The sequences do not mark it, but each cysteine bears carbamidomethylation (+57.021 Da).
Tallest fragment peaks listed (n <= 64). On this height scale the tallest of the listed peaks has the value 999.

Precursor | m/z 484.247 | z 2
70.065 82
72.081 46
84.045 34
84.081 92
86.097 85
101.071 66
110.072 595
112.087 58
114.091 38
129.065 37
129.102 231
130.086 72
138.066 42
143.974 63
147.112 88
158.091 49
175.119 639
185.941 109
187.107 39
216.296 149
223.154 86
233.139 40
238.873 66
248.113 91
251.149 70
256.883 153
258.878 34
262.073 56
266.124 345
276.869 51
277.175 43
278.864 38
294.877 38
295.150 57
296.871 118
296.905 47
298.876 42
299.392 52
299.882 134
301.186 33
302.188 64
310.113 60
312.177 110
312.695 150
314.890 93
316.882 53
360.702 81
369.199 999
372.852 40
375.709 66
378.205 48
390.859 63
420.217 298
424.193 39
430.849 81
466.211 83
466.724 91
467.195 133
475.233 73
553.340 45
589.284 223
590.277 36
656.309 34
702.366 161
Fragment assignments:
| m/z | ion |
|---|---|
| 86.097 | L/I immonium |
| 101.071 | a2 |
| 110.072 | H immonium |
| 112.087 | R-NH3 immonium |
| 129.065 | b2 |
| 158.091 | y1-NH3 |
| 175.119 | y1 |
| 248.113 | b3-H2O |
| 266.124 | b3 |
| 312.177 | y2 |
| 420.217 | y6(2+) |
| 589.284 | y4 |
| 656.309 | b6 |
| 702.366 | y5 |
Putative peptide: GAHLNYHR (confidence 0.99)
Modifications: none
Monoisotopic mass: 966.4784 Da
Intensity explained: 38%
From protein: Mitochondrial nicotinamide adenine dinucleotide transporter SLC25A51 (Slc25a51, Q5HZI9)
Position in protein: 272-279
Stretches of unproven order: G1-A2, N5-Y6

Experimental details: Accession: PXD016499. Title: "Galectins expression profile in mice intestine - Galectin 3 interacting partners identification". Species sampled: Mus musculus. The sample: strain: C57BL/6; material: jejunum enterocytes. Digestion of the proteins employed trypsin. The fragments were produced by HCD.